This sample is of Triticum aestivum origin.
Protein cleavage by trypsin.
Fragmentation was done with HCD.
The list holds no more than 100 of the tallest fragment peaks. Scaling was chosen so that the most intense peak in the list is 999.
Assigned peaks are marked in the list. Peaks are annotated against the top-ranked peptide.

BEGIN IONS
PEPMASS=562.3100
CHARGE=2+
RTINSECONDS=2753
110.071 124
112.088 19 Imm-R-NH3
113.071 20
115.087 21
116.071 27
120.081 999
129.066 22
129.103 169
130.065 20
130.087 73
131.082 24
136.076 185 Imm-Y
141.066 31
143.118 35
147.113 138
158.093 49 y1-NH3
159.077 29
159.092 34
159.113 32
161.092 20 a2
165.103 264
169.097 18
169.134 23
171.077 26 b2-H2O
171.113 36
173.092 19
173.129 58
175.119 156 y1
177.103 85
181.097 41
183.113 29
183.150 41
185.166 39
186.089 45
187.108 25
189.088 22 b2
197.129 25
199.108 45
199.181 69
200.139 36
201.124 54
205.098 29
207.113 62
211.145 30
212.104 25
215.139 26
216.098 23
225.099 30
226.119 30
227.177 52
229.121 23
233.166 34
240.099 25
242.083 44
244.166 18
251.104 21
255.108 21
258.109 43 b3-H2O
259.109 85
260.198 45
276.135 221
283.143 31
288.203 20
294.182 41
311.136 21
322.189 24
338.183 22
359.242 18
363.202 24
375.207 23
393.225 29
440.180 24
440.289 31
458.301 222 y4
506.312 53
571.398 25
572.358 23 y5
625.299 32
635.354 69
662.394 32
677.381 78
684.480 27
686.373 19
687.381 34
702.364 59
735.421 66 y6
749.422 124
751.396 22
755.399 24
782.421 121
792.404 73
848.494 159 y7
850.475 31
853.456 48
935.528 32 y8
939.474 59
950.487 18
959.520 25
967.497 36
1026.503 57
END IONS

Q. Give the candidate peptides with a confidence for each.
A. STSIYNLLGR [0.98]

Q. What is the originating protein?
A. HECT-type E3 ubiquitin transferase (LOC123102925, A0A3B6KDR3), residues 2253 to 2262; number of other genes with the same peptide: 4.